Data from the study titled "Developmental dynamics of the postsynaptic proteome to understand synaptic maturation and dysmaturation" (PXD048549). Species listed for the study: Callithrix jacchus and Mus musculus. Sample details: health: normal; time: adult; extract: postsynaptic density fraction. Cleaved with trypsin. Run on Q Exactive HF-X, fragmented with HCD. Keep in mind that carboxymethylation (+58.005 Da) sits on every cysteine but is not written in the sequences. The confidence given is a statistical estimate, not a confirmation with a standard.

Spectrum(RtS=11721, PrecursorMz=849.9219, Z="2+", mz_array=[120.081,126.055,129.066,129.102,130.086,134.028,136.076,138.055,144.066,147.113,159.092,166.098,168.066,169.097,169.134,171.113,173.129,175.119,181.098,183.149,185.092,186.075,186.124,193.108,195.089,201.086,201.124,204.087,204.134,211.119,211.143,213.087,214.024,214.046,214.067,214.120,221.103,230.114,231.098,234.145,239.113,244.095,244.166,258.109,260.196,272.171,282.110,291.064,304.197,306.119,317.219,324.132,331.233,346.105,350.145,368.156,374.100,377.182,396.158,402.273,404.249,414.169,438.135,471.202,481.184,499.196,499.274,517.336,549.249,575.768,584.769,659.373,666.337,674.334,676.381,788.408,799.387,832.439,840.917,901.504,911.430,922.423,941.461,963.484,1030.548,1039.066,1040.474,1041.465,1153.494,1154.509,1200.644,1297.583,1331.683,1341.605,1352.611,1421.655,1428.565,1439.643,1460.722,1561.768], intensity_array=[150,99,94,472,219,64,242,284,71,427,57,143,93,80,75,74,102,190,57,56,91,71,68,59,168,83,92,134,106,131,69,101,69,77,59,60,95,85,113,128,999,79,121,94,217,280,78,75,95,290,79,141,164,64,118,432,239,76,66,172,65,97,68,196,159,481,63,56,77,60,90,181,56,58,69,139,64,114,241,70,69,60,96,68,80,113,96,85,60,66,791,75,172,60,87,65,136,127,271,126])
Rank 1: HTEMPTTLEGAEAAIK (0.99)
Modifications: none | Molecular formula: C72H119N19O26S | Mass error: -0.1 ppm | Intensity explained: 54% | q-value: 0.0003 | Peptide ends: one end was not made by the enzyme
Peaks accounted for: 129.066 int GA, 129.102 y1-H2O+, 130.086 y1-NH3+, 147.113 y1+, 201.086 int AE, 211.119 a2+, 213.087 int TE-H2O, 221.103 b2-H2O+, 231.098 int TE, 239.113 b2+, 258.109 int EGA, 260.196 y2+, 331.233 y3+, 350.145 b3-H2O+, 368.156 b3+, 402.273 y4+, 471.202 a4+, 481.184 b4-H2O+, 499.196 b4+, 549.249 b10++, 575.768 b11-H2O++, 584.769 b11++, 659.373 y7+, 666.337 y13++, 788.408 y8+, 840.917 precursor-H2O++, 901.504 y9+, 911.430 b8+, 1040.474 b9+, 1200.644 y12+, 1297.583 b12+, 1331.683 y13+, 1421.655 b14-H2O+, 1439.643 b14+, 1460.722 y14+, 1561.768 y15+